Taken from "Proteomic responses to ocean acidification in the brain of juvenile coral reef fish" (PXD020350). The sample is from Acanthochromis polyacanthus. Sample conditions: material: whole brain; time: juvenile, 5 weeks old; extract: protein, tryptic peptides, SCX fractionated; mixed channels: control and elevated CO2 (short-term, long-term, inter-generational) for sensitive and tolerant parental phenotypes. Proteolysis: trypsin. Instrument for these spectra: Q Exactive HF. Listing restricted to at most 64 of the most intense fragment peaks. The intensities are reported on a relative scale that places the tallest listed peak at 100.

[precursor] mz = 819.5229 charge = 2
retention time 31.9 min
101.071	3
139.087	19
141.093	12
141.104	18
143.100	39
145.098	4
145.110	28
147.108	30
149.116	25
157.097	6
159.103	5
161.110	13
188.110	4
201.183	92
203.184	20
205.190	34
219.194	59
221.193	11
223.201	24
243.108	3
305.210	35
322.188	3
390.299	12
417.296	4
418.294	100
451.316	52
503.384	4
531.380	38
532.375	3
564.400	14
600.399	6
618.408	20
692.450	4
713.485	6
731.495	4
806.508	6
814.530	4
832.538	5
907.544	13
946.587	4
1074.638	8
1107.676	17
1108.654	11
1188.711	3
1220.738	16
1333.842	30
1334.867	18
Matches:
- (itraq8)-LLSLTNQLK(itraq8), probability 0.99
Mods: an iTRAQ 8-plex tag on the N-terminus and an iTRAQ 8-plex tag on K9; Elemental formula: C60[13C]14H132N18[15N]2O20; Bonds covered: 8 of 8; Residues the ladder does not order: none
Peak assignments: y1 = 451.316, y2 = 564.400, y3 = 692.450, y4 = 806.508, y5 = 907.544, y7 = 1107.676, y8 = 1220.738, b1 = 418.294, b2 = 531.380, b3 = 618.408, b4 = 731.495, b5 = 832.538, b6 = 946.587, b7 = 1074.638, b3-H2O = 600.399, b4-H2O = 713.485, b5-H2O = 814.530, a1 = 390.299, a2 = 503.384, imm Q = 101.071, cleaved tag = 305.210